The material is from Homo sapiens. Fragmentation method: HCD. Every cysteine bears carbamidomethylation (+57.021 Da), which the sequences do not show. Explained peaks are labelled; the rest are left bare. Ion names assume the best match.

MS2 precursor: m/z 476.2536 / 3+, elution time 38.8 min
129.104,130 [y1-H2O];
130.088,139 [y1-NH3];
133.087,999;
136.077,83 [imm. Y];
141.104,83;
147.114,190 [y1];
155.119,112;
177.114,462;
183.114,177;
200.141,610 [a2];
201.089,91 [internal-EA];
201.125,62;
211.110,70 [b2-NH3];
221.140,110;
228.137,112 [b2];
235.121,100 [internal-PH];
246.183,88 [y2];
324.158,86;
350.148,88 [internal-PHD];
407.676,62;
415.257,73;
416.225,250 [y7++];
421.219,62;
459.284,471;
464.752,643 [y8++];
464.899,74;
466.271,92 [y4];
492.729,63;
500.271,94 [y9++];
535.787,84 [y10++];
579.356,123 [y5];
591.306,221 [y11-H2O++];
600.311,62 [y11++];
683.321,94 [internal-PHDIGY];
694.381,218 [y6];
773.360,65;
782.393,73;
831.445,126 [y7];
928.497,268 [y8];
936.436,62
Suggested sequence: NLEAAPHDIGYVK (confidence 0.99)
Elemental formula: C64H99N17O20; Monoisotopic mass: 1425.7252 Da; Share of listed intensity explained: 56%; Bonds covered: 10 of 12; Order not fixed by the main ion series: N1-L2, G10-Y11